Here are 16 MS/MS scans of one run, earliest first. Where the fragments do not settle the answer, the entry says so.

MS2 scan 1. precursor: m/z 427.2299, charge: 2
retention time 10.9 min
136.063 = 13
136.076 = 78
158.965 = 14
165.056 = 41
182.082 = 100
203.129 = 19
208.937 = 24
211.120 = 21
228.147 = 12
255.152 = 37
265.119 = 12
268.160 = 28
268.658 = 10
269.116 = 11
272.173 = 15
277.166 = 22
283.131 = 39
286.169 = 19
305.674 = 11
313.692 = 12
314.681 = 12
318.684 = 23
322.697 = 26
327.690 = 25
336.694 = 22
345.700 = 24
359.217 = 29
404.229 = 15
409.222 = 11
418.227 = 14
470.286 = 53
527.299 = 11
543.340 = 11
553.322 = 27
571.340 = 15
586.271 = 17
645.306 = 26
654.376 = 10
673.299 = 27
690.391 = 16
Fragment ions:
m/z 136.076: imm. Y
m/z 182.082: y1+
m/z 211.120: b2-NH3+
m/z 228.147: b2+
m/z 265.119: y2-H2O+
m/z 277.166: b5-H2O++
m/z 283.131: y2+
m/z 286.169: b5++
m/z 327.690: b6-H2O++
m/z 336.694: b6++
m/z 418.227: p-H2O++
m/z 470.286: b4+
m/z 543.340: a5+
m/z 553.322: b5-H2O+
m/z 571.340: b5+
m/z 654.376: b6-H2O+
Candidate: ARNKTTY
Confidence: firm, 98%

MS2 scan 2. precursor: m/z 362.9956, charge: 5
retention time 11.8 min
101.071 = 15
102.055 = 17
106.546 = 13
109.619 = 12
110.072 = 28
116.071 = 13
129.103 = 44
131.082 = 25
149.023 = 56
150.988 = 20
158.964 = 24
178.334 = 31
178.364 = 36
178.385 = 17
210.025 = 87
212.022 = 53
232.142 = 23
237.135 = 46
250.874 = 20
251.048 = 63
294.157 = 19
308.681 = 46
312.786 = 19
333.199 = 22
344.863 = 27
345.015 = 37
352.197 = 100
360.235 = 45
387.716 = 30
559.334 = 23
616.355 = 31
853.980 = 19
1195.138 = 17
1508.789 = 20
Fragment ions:
m/z 101.071: imm. Q
m/z 102.055: imm. E
m/z 110.072: imm. H
m/z 232.142: y2+
m/z 237.135: b2+
m/z 294.157: b3+
m/z 308.681: y6++
m/z 352.197: y7++
m/z 360.235: y3+
m/z 387.716: y8++
m/z 559.334: y5+
m/z 616.355: y6+
Candidate: VHGLSKEQASASGAQKGR
Confidence: good, 90%

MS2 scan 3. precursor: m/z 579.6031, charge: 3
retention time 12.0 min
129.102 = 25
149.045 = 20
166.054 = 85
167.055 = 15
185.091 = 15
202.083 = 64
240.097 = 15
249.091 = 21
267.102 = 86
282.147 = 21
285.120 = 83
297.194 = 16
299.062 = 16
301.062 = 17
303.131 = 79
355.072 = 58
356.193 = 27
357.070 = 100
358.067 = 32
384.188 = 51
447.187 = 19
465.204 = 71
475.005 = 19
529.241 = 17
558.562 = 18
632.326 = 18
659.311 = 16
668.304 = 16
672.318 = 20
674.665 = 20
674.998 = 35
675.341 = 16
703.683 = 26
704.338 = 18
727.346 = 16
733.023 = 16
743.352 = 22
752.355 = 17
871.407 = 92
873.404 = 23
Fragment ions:
m/z 166.054: y1+
m/z 167.055: y1+ isotope
m/z 202.083: b2+
m/z 249.091: y2-H2O+
m/z 267.102: y2+
m/z 285.120: b3-H2O+
m/z 297.194: internal-PAK
m/z 303.131: b3+
m/z 384.188: b4-H2O+
m/z 465.204: y4+
m/z 668.304: y12++
m/z 672.318: internal-PAKSC[Carbamidomethyl]Q
m/z 727.346: b14-NH3++
Candidate: SNTVPAKSC[Carbamidomethyl]QAQPTTM[Oxidation]
Confidence: good, 90%

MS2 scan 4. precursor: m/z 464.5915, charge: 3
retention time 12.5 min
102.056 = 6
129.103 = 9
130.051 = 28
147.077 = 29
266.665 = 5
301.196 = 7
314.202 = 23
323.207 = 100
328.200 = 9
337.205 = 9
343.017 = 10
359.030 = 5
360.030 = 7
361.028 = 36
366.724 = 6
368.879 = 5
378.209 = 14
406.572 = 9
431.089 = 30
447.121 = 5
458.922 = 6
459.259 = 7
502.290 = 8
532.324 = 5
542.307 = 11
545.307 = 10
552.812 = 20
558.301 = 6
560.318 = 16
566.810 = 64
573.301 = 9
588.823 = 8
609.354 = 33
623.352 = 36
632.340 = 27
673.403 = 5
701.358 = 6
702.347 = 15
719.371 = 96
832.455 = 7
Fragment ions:
m/z 102.056: imm. E
m/z 130.051: y1-NH3+
m/z 147.077: y1+
m/z 328.200: b6-H2O++
m/z 337.205: b6++
m/z 458.922: p-NH3+++
m/z 459.259: p-NH3+++ isotope
m/z 502.290: b9++
m/z 532.324: a5+
m/z 542.307: b5-H2O+
m/z 545.307: y4+
m/z 558.301: b10-NH3++
m/z 560.318: b5+
m/z 566.810: b10++
m/z 588.823: y10++
m/z 623.352: b11++
m/z 632.340: y5+
m/z 673.403: b6+
m/z 701.358: y6-H2O+
m/z 702.347: y6-NH3+
m/z 719.371: y6+
m/z 832.455: y7+
Candidate: SKRSTISSREIQ
Confidence: firm, 99%

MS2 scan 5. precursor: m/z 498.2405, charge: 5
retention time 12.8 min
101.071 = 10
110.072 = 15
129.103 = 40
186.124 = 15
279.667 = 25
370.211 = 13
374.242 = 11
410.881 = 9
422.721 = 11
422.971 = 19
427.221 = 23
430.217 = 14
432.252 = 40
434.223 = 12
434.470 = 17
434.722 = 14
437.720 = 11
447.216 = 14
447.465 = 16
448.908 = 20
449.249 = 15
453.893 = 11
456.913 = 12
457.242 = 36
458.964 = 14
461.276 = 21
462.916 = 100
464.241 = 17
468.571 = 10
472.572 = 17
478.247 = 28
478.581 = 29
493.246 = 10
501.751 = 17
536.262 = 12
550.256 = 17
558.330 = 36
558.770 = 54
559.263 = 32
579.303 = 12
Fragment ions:
m/z 101.071: imm. Q
m/z 110.072: imm. H
m/z 186.124: b2+
m/z 279.667: y6++
m/z 370.211: internal-PSGK
m/z 374.242: y4+
m/z 437.720: b9++
m/z 461.276: y5+
m/z 501.751: b10++
m/z 550.256: b11-NH3++
m/z 558.330: y6+
m/z 558.770: b11++
m/z 579.303: b6+
Candidate: KGGQAHHGTQNPSQDQGNSPSGKGL
Confidence: good, 90%

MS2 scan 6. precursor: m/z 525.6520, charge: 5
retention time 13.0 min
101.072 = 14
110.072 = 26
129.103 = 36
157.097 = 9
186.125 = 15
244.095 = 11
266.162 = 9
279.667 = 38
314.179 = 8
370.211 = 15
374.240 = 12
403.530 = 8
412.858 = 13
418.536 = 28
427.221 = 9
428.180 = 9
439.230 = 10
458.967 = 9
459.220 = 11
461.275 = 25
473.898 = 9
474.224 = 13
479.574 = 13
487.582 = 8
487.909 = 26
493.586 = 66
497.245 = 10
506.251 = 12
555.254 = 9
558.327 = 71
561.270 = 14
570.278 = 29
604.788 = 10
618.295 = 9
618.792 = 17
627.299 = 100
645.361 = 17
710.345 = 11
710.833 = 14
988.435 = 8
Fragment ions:
m/z 101.072: imm. Q
m/z 110.072: imm. H
m/z 186.125: internal-KG
m/z 244.095: internal-QD
m/z 266.162: b2+
m/z 279.667: y6++
m/z 314.179: y7-H2O++
m/z 370.211: internal-PSGK
m/z 374.240: y4+
m/z 418.536: b12+++
m/z 428.180: internal-PSQD
m/z 461.275: y5+
m/z 474.224: internal-QAHH
m/z 497.245: b10-H2O++
m/z 506.251: b10++
m/z 558.327: y6+
m/z 561.270: b11-H2O++
m/z 570.278: b11++
m/z 618.295: b12-H2O++
m/z 618.792: b12-NH3++
m/z 627.299: b12++
m/z 645.361: y7+
m/z 710.345: b14-H2O++
m/z 710.833: b14-NH3++
Candidate: HKGGQAHHGTQNPSQDQGNSPSGKGL
Confidence: good, 90%

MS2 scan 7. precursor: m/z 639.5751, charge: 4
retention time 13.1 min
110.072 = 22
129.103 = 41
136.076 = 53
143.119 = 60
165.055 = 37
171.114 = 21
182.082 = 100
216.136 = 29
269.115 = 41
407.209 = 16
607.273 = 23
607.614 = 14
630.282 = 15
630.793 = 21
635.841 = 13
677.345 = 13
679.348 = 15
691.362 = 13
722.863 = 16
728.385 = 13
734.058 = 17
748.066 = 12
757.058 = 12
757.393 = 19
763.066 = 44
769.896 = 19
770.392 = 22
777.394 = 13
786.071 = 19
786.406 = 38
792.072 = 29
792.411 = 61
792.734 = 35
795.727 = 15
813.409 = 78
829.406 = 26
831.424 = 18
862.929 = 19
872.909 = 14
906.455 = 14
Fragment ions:
m/z 136.076: imm. Y
m/z 143.119: a2+
m/z 171.114: b2+
m/z 182.082: y1+
m/z 216.136: internal-SK
m/z 269.115: y2+
m/z 407.209: b8-H2O++
m/z 691.362: b21+++
m/z 734.058: b22+++
m/z 763.066: b23+++
m/z 769.896: y15++
m/z 770.392: y15++ isotope
m/z 792.072: b24+++
m/z 792.411: b24+++ isotope
m/z 795.727: y23+++
m/z 813.409: y16++
m/z 831.424: b8+
m/z 862.929: y17++
m/z 906.455: y18++
Candidate: GLSKEQTSVSGAQKGRKQGGSQSSY
Confidence: good, 90%

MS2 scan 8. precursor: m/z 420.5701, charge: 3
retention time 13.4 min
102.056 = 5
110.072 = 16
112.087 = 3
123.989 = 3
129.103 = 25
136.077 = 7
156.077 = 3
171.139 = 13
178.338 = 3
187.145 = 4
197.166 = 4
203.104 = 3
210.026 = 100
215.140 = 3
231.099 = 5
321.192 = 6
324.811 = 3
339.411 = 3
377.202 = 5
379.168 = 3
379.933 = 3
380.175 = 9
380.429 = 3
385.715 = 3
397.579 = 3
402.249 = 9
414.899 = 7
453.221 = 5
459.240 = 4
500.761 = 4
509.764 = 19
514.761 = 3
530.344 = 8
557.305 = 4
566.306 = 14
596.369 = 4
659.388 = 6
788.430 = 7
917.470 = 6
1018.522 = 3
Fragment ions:
m/z 102.056: imm. E
m/z 112.087: imm. R-NH3
m/z 321.192: y5-H2O++
m/z 385.715: y6-H2O++
m/z 402.249: y3+
m/z 414.899: p-NH3+++
m/z 459.240: y7++
m/z 500.761: y8-H2O++
m/z 509.764: y8++
m/z 530.344: y4+
m/z 557.305: y9-H2O++
m/z 566.306: y9++
m/z 659.388: y5+
m/z 788.430: y6+
m/z 917.470: y7+
m/z 1018.522: y8+
Candidate: KLTEEEKNRL
Confidence: firm, 99%

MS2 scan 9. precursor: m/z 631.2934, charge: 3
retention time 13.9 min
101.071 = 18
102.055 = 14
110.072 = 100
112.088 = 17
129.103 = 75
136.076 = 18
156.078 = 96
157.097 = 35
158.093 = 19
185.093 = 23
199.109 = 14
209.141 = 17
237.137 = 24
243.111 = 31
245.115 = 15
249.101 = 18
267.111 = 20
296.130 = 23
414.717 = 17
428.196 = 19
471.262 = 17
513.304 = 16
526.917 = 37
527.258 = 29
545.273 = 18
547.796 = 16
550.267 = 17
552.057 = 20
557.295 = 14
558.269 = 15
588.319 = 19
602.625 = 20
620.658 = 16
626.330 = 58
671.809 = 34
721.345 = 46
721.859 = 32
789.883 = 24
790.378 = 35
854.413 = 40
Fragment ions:
m/z 101.071: imm. Q
m/z 102.055: imm. E
m/z 110.072: imm. H
m/z 112.088: imm. R-NH3
m/z 136.076: imm. Y
m/z 156.078: y1+
m/z 157.097: a2+
m/z 185.093: b2+
m/z 243.111: y2+
m/z 296.130: b3-H2O+
m/z 428.196: y4+
m/z 550.267: b5+
m/z 671.809: y11++
m/z 721.345: y12++
m/z 789.883: y13++
m/z 790.378: y13++ isotope
m/z 854.413: y14++
Candidate: SPEHVEVYERTHGQSH
Confidence: good, 90%

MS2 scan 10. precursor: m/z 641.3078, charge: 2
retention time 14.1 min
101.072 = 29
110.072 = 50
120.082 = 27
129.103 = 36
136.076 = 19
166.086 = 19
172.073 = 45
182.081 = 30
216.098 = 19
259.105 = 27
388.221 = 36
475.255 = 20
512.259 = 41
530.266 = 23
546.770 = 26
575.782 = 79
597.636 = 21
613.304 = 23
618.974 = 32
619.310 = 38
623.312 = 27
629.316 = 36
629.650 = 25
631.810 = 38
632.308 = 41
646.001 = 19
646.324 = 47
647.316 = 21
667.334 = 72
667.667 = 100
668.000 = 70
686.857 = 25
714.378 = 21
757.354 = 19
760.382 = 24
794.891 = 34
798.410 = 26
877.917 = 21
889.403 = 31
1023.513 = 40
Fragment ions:
m/z 101.072: imm. Q
m/z 136.076: imm. Y
m/z 172.073: b2+
m/z 182.081: y1+
m/z 259.105: b3+
m/z 512.259: y10++
m/z 546.770: y11-H2O++
m/z 632.308: p-H2O++
m/z 798.410: b9+
m/z 1023.513: y10+
Candidate: GNSPSGKGISSQY
Confidence: fair, 65%
Other candidates: none of these - speculative, 35%

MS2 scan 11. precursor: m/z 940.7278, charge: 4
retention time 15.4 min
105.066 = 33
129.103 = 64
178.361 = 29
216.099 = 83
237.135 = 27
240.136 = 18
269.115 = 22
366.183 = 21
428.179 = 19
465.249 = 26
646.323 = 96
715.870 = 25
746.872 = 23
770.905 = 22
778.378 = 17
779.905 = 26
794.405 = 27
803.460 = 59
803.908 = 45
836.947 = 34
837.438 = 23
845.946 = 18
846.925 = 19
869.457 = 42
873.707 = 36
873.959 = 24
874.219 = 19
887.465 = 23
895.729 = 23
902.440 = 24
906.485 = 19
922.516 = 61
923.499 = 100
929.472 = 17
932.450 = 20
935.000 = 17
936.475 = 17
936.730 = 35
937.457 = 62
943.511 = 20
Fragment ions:
m/z 216.099: b2+
m/z 269.115: y2+
m/z 428.179: b4-H2O+
m/z 715.870: b13++
m/z 770.905: b14-H2O++
m/z 779.905: b14++
m/z 902.440: b8+
m/z 935.000: b17-NH3++
m/z 937.457: y16++
m/z 943.511: b17++
Candidate: SQTEEKAQGKSQKQITIPSQEQEHSQKANKISY selected as M+1
Confidence: tentative, 60%
Other candidates: none of these - tentative, 40%

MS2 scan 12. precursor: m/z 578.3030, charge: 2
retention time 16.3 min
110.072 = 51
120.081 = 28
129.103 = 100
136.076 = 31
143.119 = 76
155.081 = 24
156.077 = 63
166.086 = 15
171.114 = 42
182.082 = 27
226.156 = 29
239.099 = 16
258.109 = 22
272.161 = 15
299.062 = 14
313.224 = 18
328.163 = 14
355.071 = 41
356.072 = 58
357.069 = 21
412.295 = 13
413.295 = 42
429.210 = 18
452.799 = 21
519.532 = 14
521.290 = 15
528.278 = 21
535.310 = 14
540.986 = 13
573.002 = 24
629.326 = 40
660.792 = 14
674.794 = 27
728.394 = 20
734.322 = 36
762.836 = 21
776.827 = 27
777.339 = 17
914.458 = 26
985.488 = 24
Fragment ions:
m/z 110.072: imm. H
m/z 143.119: a2+
m/z 156.077: y1+
m/z 171.114: b2+
m/z 258.109: internal-AGE
m/z 328.163: y3+
m/z 429.210: y4+
m/z 528.278: y5+
m/z 629.326: y6+
m/z 728.394: y7+
m/z 914.458: y9+
m/z 985.488: y10+
Candidate: GIAGEVTVTTAH
Confidence: firm, 99%

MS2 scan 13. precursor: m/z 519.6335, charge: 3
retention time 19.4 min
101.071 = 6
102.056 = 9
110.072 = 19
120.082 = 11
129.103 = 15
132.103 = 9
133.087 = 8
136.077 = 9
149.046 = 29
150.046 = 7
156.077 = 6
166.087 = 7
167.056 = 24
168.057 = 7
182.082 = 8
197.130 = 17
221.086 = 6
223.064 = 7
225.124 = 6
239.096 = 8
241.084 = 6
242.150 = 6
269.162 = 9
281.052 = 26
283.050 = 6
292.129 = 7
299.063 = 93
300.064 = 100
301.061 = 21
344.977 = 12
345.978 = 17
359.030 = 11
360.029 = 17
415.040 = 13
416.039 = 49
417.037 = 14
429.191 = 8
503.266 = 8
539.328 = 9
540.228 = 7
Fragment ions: -
Candidate: no reliable match

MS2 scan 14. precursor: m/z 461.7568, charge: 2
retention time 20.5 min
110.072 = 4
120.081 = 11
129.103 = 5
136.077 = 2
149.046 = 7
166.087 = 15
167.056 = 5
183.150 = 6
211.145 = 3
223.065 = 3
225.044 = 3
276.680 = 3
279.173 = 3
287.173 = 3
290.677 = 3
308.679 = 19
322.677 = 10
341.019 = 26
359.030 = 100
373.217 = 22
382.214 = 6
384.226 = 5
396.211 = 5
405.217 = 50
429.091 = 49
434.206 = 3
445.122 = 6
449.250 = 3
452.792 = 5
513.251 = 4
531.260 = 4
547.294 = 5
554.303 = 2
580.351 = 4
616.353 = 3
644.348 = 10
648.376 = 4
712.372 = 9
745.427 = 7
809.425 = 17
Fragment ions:
m/z 120.081: imm. F
m/z 166.087: y1+
m/z 183.150: a2+
m/z 211.145: b2+
m/z 279.173: y2+
m/z 287.173: internal-GTK
m/z 322.677: b6++
m/z 373.217: y7-CH4SO++
m/z 384.226: internal-PGTK
m/z 396.211: y7-H2O++
m/z 405.217: y7++
m/z 434.206: internal-GTKM[Oxidation]
m/z 531.260: internal-PGTKM[Oxidation]
m/z 554.303: y4+
m/z 580.351: b6-CH4SO+
m/z 616.353: a6+
m/z 644.348: b6+
m/z 648.376: y6-CH4SO+
m/z 712.372: y6+
m/z 745.427: y7-CH4SO+
m/z 809.425: y7+
Candidate: IPGTKM[Oxidation]IF
Confidence: firm, 99%

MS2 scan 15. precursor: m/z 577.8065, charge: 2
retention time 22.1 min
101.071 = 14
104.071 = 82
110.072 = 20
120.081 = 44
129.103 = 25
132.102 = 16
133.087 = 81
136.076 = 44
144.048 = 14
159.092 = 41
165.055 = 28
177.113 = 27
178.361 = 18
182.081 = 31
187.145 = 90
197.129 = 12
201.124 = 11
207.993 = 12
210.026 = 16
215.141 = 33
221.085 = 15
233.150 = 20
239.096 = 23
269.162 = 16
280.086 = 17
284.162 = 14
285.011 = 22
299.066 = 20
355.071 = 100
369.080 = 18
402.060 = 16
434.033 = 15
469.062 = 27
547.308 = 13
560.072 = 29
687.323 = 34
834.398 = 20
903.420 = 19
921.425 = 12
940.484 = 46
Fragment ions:
m/z 110.072: imm. H
m/z 132.102: y1+
m/z 187.145: a2+
m/z 197.129: b2-H2O+
m/z 215.141: b2+
m/z 269.162: y2+
m/z 940.484: y8+
Candidate: TLTDVENLHL
Confidence: tentative, 55%
Other candidates: none of these - tentative, 45%

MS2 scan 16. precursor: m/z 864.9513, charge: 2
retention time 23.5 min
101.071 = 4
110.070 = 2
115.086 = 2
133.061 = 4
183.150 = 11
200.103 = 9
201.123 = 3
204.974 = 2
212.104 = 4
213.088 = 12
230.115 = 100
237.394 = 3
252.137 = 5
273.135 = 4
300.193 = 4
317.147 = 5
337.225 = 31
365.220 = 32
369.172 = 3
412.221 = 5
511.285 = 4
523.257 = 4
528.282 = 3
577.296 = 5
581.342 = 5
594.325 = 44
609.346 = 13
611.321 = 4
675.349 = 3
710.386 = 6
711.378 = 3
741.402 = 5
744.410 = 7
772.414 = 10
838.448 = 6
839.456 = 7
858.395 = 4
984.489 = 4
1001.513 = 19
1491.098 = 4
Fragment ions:
m/z 101.071: imm. Q
m/z 133.061: y1+
m/z 200.103: b2+
m/z 201.123: internal-SL
m/z 212.104: y2-H2O+
m/z 213.088: y2-NH3+
m/z 230.115: y2+
m/z 252.137: internal-PGP
m/z 300.193: internal-SLV
m/z 317.147: internal-TQS
m/z 365.220: internal-PGPI
m/z 577.296: y6-NH3+
m/z 594.325: y6+
m/z 609.346: internal-PFPGPI
m/z 611.321: b6-H2O+
m/z 710.386: b7-H2O+
m/z 741.402: y7+
m/z 838.448: y8+
m/z 984.489: y9-NH3+
m/z 1001.513: y9+
Candidate: AQTQSLVYPFPGPIPN
Confidence: good, 90%

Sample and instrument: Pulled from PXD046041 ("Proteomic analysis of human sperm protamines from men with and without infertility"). The sample under study is from Homo sapiens. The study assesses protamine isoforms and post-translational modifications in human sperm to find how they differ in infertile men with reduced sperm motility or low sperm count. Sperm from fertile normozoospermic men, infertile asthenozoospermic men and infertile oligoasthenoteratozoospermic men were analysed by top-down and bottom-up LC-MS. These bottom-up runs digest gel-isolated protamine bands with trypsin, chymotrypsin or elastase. Experimental condition: material: sperm; extract: acid-extracted protamines, gel bands of protamine 1 and 2. The proteins underwent chymotrypsin digestion. What were the spectra measured on? Orbitrap Fusion Lumos.